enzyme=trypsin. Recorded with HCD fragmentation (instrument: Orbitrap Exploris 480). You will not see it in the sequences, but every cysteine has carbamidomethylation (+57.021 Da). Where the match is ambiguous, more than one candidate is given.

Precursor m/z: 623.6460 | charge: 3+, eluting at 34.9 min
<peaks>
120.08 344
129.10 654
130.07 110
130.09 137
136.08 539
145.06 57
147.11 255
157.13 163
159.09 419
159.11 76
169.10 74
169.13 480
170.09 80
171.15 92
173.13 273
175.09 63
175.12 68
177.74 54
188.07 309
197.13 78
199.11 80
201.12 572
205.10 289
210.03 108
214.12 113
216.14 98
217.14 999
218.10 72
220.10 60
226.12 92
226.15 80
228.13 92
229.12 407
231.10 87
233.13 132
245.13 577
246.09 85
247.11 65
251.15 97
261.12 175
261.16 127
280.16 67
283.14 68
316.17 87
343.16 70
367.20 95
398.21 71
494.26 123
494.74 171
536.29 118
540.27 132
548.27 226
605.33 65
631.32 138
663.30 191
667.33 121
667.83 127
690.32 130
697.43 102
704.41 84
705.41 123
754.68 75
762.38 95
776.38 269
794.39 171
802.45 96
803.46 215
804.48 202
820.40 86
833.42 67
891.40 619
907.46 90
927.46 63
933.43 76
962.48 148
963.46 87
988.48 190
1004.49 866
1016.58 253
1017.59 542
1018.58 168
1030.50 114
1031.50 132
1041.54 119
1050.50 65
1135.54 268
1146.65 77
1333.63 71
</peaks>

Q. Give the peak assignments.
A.
147.11: y1
494.26: y4
631.32: y5
316.17: y5^2
794.39: y6
907.46: y7
1333.63: y11
667.33: y11^2
226.15: b2
536.29: b4
762.38: b6
833.42: b7
129.10: y1-H2O
130.09: y1-NH3
130.07: y2-NH3^2
776.38: y6-H2O
120.08: immonium F
136.08: immonium Y
667.83: y11^2 13C

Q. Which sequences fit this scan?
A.
1. KPYFPEAELYHFAEK | 99%

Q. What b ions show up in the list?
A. b2, b4, b6 and b7.

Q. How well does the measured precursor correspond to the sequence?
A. We calculate m/z 623.6454, so the error is +0.9 ppm.